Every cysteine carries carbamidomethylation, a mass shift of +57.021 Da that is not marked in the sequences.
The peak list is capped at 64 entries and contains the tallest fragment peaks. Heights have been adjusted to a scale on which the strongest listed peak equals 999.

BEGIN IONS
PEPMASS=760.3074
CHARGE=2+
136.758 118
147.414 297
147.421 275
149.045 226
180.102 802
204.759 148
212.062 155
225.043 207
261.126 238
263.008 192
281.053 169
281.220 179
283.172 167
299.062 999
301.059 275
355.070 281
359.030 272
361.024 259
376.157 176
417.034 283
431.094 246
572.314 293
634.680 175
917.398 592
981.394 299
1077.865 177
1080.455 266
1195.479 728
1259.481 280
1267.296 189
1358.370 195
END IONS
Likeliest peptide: LM[Oxidation]DYDDDGM[Oxidation]VSAR
Est. probability: 0.90
Elemental formula: C60H94N16O26S2; Matched intensity: 31%; Protein's organism: Trichoplusia ni; Measured neutral mass: 1518.600 Da
Assigned peaks:
| m/z | ion |
|---|---|
| 1195.479 | y11-CH4SO |
| 917.398 | y9-CH4SO |
| 981.394 | y9 |
| 572.314 | y6-CH4SO |
| 1259.481 | y11 |
| 1080.455 | y10-CH4SO |
| 261.126 | b2 |
| 376.157 | b3 |

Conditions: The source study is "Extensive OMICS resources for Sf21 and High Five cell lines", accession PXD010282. Species in the dataset: Spodoptera frugiperda and Trichoplusia ni. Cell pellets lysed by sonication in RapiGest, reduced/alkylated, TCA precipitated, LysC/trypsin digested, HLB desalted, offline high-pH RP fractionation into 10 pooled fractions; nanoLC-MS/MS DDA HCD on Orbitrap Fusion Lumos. Recorded for this sample: strain: High Five; material: cells; extract: tryptic peptides, high pH reversed-phase prefractionated; method: MaxQuant Andromeda peak list, HCD FTMS. Proteins were subjected to digestion with trypsin. Where isotope peaks gave a fragment's charge, it was converted to its singly charged m/z.